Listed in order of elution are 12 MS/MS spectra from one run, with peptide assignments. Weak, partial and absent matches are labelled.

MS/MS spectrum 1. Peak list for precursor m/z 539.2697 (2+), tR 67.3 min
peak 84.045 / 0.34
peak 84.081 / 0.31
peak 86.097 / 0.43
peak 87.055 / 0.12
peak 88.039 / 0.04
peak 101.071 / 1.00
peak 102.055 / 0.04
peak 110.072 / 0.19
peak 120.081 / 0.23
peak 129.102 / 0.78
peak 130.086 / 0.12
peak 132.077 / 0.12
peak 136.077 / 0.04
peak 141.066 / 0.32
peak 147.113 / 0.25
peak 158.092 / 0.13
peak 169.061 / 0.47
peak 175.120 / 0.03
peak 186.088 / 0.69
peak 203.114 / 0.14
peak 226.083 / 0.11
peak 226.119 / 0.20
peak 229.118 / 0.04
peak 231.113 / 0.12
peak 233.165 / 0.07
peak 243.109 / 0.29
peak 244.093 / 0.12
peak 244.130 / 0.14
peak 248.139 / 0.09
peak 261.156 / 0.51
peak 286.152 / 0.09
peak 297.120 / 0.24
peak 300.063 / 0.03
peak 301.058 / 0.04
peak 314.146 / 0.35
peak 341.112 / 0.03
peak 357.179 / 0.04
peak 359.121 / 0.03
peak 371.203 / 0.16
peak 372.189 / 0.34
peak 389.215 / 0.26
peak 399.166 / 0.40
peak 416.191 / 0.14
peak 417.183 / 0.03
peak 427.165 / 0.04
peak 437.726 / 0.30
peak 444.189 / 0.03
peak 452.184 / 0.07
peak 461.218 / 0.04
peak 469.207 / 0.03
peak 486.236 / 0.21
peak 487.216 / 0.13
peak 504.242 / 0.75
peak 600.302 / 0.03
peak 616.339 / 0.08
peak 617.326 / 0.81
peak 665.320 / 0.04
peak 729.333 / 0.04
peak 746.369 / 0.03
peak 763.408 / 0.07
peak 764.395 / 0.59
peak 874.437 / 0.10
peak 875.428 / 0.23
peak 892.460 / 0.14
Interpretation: ANQFLN[Deamidated]QNK
Assignment confidence: 0.99
Mods: deamidation on N6
Share of listed intensity explained: 76%
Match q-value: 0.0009
Species: Caenorhabditis elegans
Precursor neutral mass: 1076.525 Da
Peak labels: y1+ = 147.113, y2+ = 261.156, y3+ = 389.215, y4+ = 504.242, y5+ = 617.326, y6+ = 764.395, y7+ = 892.460, b2+ = 186.088, b3+ = 314.146, b4+ = 461.218, y1-H2O+ = 129.102, y1-NH3+ = 130.086, y2-NH3+ = 244.130, y3-H2O+ = 371.203, y3-NH3+ = 372.189, y4-NH3+ = 487.216, y5-NH3+ = 600.302, y7-NH3+ = 875.428, b2-NH3+ = 169.061, b3-NH3+ = 297.120, b4-NH3+ = 444.189, a2+ = 158.092, a3+ = 286.152, internal LN[Deamidated] = 229.118, internal NQ = 243.109, internal N[Deamidated]Q = 244.093, internal LN[Deamidated]Q = 357.179, Imm-Q-NH3 = 84.045, Imm-K-NH3 = 84.081, Imm-L/I = 86.097, Imm-N = 87.055, Imm-Q = 101.071, Imm-F = 120.081

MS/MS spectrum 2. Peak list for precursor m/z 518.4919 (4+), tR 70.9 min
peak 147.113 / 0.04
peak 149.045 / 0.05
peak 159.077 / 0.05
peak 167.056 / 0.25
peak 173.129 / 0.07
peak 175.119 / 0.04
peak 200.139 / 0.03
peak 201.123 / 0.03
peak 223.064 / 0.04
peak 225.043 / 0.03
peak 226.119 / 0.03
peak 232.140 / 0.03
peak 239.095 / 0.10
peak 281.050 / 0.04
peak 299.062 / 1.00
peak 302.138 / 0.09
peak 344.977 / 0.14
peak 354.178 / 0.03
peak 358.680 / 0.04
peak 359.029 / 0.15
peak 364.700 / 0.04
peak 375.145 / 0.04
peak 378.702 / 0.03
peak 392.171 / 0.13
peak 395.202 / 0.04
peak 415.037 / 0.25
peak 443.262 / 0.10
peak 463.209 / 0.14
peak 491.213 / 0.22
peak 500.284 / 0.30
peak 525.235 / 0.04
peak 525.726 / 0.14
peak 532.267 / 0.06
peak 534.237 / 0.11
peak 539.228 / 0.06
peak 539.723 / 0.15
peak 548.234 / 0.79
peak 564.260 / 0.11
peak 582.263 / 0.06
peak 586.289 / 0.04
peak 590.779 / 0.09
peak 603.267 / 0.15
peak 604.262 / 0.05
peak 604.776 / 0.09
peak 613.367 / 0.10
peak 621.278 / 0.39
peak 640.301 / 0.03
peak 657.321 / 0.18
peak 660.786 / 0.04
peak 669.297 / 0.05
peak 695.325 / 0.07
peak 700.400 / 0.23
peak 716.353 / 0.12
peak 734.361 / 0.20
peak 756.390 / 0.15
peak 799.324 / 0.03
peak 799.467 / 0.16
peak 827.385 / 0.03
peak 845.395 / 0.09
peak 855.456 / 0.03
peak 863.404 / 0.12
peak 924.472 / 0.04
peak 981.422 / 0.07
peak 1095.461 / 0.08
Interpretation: TGVHHYN[Deamidated]GNNIELGTAC[Carbamidomethyl]GR
Assignment confidence: 0.80
Runners-up: TGVHHYNGN[Deamidated]NIELGTAC[Carbamidomethyl]GR - 0.20
The peaks do not settle the modification site.
Species: Caenorhabditis elegans
Precursor neutral mass: 2069.938 Da
Peak labels (top candidate): y1+ = 175.119, y2+ = 232.140, y3+ = 392.171, y4+ = 463.209, y5+ = 564.260, y6+ = 621.278, y7+ = 734.361, y8+ = 863.404, b2+ = 159.077, b4+ = 395.202, b5+ = 532.267, b6+ = 695.325, b9+ = 981.422, b9++ = 491.213, b10+ = 1095.461, b10++ = 548.234, b11++ = 604.776, b12++ = 669.297, y3-NH3+ = 375.145, y6-H2O+ = 603.267, y6-H2O++ = 302.138, y7-H2O+ = 716.353, y7-H2O++ = 358.680, y8-H2O+ = 845.395, b10-H2O++ = 539.228, b10-NH3++ = 539.723, b12-NH3++ = 660.786

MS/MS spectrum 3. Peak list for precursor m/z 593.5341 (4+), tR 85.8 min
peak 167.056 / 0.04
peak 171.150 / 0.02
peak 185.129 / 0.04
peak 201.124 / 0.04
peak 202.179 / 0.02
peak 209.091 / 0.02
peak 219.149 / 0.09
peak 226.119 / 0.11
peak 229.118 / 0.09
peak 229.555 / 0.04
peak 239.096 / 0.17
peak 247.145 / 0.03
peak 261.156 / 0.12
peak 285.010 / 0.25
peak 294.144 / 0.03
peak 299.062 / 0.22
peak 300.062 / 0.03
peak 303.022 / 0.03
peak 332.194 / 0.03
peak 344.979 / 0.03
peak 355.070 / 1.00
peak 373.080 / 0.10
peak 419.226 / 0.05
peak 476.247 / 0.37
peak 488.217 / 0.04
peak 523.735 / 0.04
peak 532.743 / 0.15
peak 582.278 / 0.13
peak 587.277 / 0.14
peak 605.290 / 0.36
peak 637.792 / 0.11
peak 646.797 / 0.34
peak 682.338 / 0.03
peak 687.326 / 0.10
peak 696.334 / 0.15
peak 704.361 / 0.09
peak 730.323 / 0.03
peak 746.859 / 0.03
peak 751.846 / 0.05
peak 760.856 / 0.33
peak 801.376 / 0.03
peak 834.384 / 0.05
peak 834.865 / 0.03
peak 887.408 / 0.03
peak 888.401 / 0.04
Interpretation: EGERPTEH[Carbamidomethyl]AVEVEFVEGSANK
Assignment confidence: 0.25
Runners-up: [Carbamidomethyl]-EGERPTEHAVEVEFVEGSANK - 0.25; EGERPTE[Carbamidomethyl]HAVEVEFVEGSANK - 0.05; EGE[Carbamidomethyl]RPTEHAVEVEFVEGSANK - 0.05
The peaks do not settle the modification site.
Precursor neutral mass: 2370.107 Da
Peak labels (top candidate): y2+ = 261.156, y3+ = 332.194, y4+ = 419.226, y5+ = 476.247, y6+ = 605.290, y7+ = 704.361, b9++ = 532.743, b10++ = 582.278, b11++ = 646.797, b12++ = 696.334, b13++ = 760.856, b14++ = 834.384, y6-H2O+ = 587.277, y6-H2O++ = 294.144, y7-NH3+ = 687.326, b8-H2O++ = 488.217, b9-H2O++ = 523.735, b11-H2O++ = 637.792, b13-H2O++ = 751.846, internal VE-CO = 201.124, internal FV-CO = 219.149, internal VE = 229.118, internal FV = 247.145

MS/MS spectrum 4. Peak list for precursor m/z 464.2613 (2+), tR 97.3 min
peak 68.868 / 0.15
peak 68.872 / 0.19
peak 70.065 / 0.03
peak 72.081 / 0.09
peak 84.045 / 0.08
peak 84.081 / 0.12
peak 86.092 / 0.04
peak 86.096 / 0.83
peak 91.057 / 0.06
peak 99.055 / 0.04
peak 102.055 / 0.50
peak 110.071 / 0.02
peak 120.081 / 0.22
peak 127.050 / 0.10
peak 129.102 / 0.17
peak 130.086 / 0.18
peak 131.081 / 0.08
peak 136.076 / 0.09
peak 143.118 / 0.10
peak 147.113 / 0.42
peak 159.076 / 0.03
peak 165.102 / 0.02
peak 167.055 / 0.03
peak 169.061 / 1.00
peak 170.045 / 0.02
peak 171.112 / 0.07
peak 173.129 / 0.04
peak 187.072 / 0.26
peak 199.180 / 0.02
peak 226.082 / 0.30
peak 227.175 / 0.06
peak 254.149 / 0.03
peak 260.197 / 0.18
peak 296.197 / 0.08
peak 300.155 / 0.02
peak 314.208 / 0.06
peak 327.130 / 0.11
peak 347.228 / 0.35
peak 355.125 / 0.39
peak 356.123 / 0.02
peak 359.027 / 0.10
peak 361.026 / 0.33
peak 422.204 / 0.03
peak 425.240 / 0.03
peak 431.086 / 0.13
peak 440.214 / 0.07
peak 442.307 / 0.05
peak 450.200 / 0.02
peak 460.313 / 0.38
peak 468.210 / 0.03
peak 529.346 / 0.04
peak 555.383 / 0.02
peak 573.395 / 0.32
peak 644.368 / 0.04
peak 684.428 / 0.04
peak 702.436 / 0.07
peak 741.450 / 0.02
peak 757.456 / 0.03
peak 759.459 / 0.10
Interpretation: AN[Ammonia-loss]GEILSIK
Assignment confidence: 0.75
Precursor neutral mass: 926.508 Da
Peak labels: y1+ = 147.113, y2+ = 260.197, y3+ = 347.228, y4+ = 460.313, y5+ = 573.395, y6+ = 702.436, y7+ = 759.459, b2+ = 169.061, b3+ = 226.082, b4+ = 355.125, b5+ = 468.210, y1-H2O+ = 129.102, y1-NH3+ = 130.086, y4-H2O+ = 442.307, y5-H2O+ = 555.383, y6-H2O+ = 684.428, y7-H2O+ = 741.450, b5-H2O+ = 450.200, a4+ = 327.130, a5+ = 440.214, internal GE-CO = 159.076, internal GE = 187.072, internal IL-CO = 199.180, internal IL = 227.175, internal ILS-H2O = 296.197, internal GEI = 300.155, internal ILS = 314.208, Imm-E-H2O = 84.045, Imm-K-NH3 = 84.081, Imm-L/I = 86.096, Imm-E = 102.055

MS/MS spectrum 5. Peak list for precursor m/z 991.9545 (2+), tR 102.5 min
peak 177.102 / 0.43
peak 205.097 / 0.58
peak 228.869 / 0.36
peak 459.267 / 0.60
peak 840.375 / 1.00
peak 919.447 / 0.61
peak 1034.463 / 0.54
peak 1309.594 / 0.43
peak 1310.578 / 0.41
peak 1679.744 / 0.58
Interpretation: GFVPTGN[Deamidated]GAFDSNC[Carbamidomethyl]VGNIR
Assignment confidence: 0.90
Mods: deamidation on N7 and carbamidomethylation on C14
Share of listed intensity explained: 86%
Species: Caenorhabditis elegans
Precursor neutral mass: 1981.894 Da
Peak labels: y4+ = 459.267, y8+ = 919.447, y9+ = 1034.463, y12+ = 1309.594, y16+ = 1679.744, y16++ = 840.375, b2+ = 205.097, a2+ = 177.102

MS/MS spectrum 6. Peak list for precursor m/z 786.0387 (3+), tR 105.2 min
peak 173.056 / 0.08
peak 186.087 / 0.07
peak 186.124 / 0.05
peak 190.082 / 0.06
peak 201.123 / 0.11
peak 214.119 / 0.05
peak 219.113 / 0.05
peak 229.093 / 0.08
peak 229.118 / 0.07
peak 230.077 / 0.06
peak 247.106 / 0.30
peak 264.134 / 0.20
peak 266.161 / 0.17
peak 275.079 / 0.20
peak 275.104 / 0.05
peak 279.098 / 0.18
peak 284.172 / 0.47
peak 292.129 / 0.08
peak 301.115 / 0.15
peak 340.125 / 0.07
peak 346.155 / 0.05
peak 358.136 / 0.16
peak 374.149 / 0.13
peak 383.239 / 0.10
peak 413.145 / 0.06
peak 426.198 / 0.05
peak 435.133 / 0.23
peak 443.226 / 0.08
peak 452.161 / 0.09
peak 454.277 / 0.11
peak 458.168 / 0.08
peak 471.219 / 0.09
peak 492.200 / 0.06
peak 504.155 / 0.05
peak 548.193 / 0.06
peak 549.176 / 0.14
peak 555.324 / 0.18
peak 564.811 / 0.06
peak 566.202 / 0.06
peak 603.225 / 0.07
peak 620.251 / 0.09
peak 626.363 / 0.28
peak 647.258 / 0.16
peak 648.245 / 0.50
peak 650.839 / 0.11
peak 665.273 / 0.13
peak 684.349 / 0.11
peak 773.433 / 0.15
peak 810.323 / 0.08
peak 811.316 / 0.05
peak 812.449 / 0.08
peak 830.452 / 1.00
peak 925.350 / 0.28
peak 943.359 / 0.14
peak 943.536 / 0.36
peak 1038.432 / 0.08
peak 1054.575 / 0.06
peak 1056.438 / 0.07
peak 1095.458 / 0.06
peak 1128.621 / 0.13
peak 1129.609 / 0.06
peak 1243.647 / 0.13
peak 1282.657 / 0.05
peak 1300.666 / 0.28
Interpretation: QYC[Carbamidomethyl]NVYDIGN[Deamidated]GQIGFATAVHK
Assignment confidence: 0.99
Mods: carbamidomethylation on C3 and deamidation on N10
Share of listed intensity explained: 85%
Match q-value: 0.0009
Species: Caenorhabditis elegans
Precursor neutral mass: 2355.094 Da
Peak labels: y2+ = 284.172, y3+ = 383.239, y4+ = 454.277, y5+ = 555.324, y6+ = 626.363, y7+ = 773.433, y8+ = 830.452, y9+ = 943.536, y11+ = 1128.621, y11++ = 564.811, y12+ = 1243.647, y13+ = 1300.666, y13++ = 650.839, b2+ = 292.129, b3+ = 452.161, b4+ = 566.202, b5+ = 665.273, b7+ = 943.359, b8+ = 1056.438, y2-H2O+ = 266.161, y8-H2O+ = 812.449, y10-NH3+ = 1054.575, y13-H2O+ = 1282.657, b2-NH3+ = 275.104, b3-NH3+ = 435.133, b4-H2O+ = 548.193, b4-NH3+ = 549.176, b5-H2O+ = 647.258, b5-NH3+ = 648.245, b6-H2O+ = 810.323, b6-NH3+ = 811.316, b7-H2O+ = 925.350, b8-H2O+ = 1038.432, b9-H2O+ = 1095.458, a2+ = 264.134, internal GN[Deamidated] = 173.056, internal GQ = 186.087, internal NV-CO = 186.124, internal DI-CO = 201.123, internal NV = 214.119, internal FA = 219.113, internal DI = 229.118, internal GN[Deamidated]G = 230.077, internal C[Carbamidomethyl]N = 275.079, internal YD = 279.098, internal N[Deamidated]GQ = 301.115, internal GN[Deamidated]GQ = 358.136, internal C[Carbamidomethyl]NV = 374.149

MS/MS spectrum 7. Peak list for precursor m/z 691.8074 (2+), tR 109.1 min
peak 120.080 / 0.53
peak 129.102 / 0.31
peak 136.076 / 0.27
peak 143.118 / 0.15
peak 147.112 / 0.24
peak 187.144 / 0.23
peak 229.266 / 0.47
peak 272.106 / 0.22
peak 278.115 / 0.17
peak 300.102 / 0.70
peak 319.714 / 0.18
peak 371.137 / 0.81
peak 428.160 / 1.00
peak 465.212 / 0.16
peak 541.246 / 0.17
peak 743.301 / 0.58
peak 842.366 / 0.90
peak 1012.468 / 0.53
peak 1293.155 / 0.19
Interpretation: C[Pyro-carbamidomethyl]GVAGLVDYC[Carbamidomethyl]ASK
Assignment confidence: 0.70
Precursor neutral mass: 1381.600 Da
Peak labels: y1+ = 147.112, y4+ = 465.212, y6+ = 743.301, y7+ = 842.366, y9+ = 1012.468, b3+ = 300.102, b4+ = 371.137, b5+ = 428.160, b6+ = 541.246, y1-H2O+ = 129.102, a3+ = 272.106, Imm-Y = 136.076

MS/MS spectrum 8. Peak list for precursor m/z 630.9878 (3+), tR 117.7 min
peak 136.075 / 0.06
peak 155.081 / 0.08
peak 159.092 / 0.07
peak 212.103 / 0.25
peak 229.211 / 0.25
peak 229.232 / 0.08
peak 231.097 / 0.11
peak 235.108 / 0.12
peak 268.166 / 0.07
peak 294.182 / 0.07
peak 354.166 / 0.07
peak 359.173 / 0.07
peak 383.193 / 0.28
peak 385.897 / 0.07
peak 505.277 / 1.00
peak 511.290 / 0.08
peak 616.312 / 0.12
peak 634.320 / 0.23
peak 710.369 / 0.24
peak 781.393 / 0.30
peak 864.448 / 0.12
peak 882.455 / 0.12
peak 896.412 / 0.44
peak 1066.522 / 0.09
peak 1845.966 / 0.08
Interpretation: EEIKDLPGLDFEPNFK
Assignment confidence: 0.90
Mods: none
Share of listed intensity explained: 82%
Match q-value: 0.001
Species: Caenorhabditis elegans
Precursor neutral mass: 1889.942 Da
Peak labels: y2+ = 294.182, y4+ = 505.277, y5+ = 634.320, y6+ = 781.393, y7+ = 896.412, y9+ = 1066.522, b8+ = 882.455, y5-H2O+ = 616.312, b3-H2O+ = 354.166, b6-H2O+ = 710.369, b8-H2O+ = 864.448, a2+ = 231.097, internal PG = 155.081, internal PN = 212.103, internal LPG = 268.166, internal PNF = 359.173, internal DLPG = 383.193

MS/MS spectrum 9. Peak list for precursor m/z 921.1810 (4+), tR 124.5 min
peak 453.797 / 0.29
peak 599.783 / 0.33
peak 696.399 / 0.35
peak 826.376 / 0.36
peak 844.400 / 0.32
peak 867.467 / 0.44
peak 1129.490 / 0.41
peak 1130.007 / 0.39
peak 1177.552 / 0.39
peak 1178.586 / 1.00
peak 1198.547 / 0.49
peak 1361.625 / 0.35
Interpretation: WPMTQLSPQEIIDC[Carbamidomethyl]N[Deamidated]GKGNC[Carbamidomethyl]QGGEIGNVLEHAK
Assignment confidence: 0.45
Runners-up: WPMTQLSPQEIIDC[Carbamidomethyl]NGKGN[Deamidated]C[Carbamidomethyl]QGGEIGNVLEHAK - 0.10
Precursor neutral mass: 3680.695 Da
Peak labels (top candidate): y6+ = 696.399, y8+ = 867.467, y21++ = 1129.490, b7+ = 844.400, b10+ = 1198.547, b7-H2O+ = 826.376

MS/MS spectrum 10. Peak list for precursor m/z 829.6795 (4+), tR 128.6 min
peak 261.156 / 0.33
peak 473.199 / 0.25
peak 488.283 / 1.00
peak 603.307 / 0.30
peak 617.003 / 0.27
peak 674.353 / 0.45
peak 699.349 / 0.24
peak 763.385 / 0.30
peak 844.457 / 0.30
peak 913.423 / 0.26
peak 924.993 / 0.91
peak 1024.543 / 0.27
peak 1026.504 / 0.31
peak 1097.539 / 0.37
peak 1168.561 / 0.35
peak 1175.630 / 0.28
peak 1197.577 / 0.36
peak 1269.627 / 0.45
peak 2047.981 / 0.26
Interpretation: SGDNVFVHGIAATPTPLLQSLSEHAVAN[Deamidated]NLNK
Assignment confidence: 0.80
Runners-up: SGDNVFVHGIAATPTPLLQSLSEHAVANN[Deamidated]LNK - 0.05
The peaks do not settle the modification site.
Species: Caenorhabditis elegans
Precursor neutral mass: 3314.689 Da
Peak labels (top candidate): y2+ = 261.156, y4+ = 488.283, y5+ = 603.307, y6+ = 674.353, y8+ = 844.457, y11+ = 1197.577, y13++ = 699.349, y14++ = 763.385, y17++ = 924.993, y17+++ = 617.003, b5+ = 473.199, b9+ = 913.423, b10+ = 1026.504, b11+ = 1097.539, b12+ = 1168.561, b13+ = 1269.627

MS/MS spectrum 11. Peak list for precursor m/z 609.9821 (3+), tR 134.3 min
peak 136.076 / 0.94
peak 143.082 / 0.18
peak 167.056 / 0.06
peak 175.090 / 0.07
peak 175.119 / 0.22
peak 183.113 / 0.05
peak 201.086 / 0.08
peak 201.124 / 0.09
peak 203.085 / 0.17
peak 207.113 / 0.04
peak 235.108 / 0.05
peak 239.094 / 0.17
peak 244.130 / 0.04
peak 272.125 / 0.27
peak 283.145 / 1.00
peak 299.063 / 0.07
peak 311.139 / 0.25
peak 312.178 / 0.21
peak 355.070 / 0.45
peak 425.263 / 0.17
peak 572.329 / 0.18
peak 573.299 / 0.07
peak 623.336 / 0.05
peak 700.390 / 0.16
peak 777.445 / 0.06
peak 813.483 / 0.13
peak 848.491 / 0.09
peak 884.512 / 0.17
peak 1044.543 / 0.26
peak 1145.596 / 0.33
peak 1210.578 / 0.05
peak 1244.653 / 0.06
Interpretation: FYAAEVTC[Carbamidomethyl]ALQFLHR isolated at M+2
Assignment confidence: 0.90
Mods: carbamidomethylation on C8
Share of listed intensity explained: 77%
Species: Caenorhabditis elegans
Precursor neutral mass: 1826.924 Da (M+2 peak)
Peak labels: y1+ = 175.119, y2+ = 312.178, y3+ = 425.263, y4+ = 572.329, y5+ = 700.390, y7+ = 884.512, y8+ = 1044.543, y9+ = 1145.596, y9++ = 573.299, y10+ = 1244.653, b2+ = 311.139, a2+ = 283.145, internal AA = 143.082, internal VT-H2O = 183.113, internal AE = 201.086, internal VT = 201.124, internal YA-CO = 207.113, internal YA = 235.108, internal AAE = 272.125, Imm-Y = 136.076

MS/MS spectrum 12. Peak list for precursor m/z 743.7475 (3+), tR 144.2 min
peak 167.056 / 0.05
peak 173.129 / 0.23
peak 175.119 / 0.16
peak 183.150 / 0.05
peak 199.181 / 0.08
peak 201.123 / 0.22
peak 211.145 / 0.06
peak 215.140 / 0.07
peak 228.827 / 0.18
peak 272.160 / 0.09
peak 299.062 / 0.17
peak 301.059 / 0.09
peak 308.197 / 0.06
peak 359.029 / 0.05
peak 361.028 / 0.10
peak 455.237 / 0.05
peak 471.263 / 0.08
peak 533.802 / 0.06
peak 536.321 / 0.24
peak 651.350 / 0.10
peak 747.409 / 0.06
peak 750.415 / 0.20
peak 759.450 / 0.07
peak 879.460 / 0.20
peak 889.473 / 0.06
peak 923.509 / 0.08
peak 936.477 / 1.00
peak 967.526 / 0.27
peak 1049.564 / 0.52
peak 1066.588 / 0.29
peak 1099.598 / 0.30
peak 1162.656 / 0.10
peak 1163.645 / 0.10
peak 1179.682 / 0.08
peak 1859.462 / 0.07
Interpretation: KLPAGVEASNVLIGEVDFLTR isolated at M+1
Assignment confidence: 0.90
Mods: none
Share of listed intensity explained: 61%
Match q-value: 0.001
Precursor neutral mass: 2228.221 Da (M+1 peak)
Peak labels: y1+ = 175.119, y4+ = 536.321, y5+ = 651.350, y6+ = 750.415, y7+ = 879.460, y8+ = 936.477, y9+ = 1049.564, y10+ = 1162.656, b10+ = 967.526, b11+ = 1066.588, b11++ = 533.802, b12+ = 1179.682, internal LP-CO = 183.150, internal LP = 211.145, internal LT = 215.140

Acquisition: The biological source of the sample is Caenorhabditis elegans. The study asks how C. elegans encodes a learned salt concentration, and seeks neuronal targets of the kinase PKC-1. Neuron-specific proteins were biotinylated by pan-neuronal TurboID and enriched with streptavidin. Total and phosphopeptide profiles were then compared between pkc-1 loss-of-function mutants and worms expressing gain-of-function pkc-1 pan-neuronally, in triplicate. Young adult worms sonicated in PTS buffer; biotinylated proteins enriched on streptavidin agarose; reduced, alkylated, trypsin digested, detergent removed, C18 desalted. Sample conditions: material: whole animals, neuronal proteins labelled by TurboID; genotype: pan-neuronal pkc-1(A160E) gain of function; pan-neuronal TurboID; time: young adult; extract: streptavidin-enriched proteins, total peptides. enzyme=trypsin. These are HCD spectra acquired on Q Exactive HF.